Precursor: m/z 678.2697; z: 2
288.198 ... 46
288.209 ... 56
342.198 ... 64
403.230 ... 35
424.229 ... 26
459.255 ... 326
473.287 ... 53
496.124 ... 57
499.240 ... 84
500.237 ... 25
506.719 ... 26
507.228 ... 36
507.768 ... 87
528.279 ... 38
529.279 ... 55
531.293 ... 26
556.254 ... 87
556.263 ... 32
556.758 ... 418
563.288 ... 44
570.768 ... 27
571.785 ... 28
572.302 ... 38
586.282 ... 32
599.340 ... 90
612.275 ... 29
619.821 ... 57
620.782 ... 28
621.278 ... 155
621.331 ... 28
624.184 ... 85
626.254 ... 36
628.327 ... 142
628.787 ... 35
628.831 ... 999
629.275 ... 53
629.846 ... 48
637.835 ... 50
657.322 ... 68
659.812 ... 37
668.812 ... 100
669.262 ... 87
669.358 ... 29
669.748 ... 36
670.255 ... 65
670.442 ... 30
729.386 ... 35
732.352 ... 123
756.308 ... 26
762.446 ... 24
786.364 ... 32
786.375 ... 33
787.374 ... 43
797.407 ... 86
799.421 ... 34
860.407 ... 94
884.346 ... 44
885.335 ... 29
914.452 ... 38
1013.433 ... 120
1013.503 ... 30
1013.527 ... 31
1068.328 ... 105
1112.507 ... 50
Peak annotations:
288.198 → y2
403.230 → y3
732.352 → y6
860.407 → y7
499.240 → y8++
1112.507 → y9
556.758 → y9++
496.124 → b3
624.184 → b4
1068.328 → b8
629.275 → parent-H3PO4++
669.262 → parent-H2O++
669.748 → parent-NH3++
First choice: Y[Phospho]DHQAEEDLR
Confidence in the match: secure
Close rivals: none found
Modified residues: phosphorylation on Y1
Elemental formula: C53H79N16O24P
Monoisotopic mass: 1354.5191 Da
Precursor mass error: +4.3 ppm
Explained intensity: 25%
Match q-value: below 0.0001
Protein match: Calponin-3 (CNN3, Q15417)
Protein positions: 24-33

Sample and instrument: The origin of the sample is Homo sapiens. The proteins underwent trypsin digestion.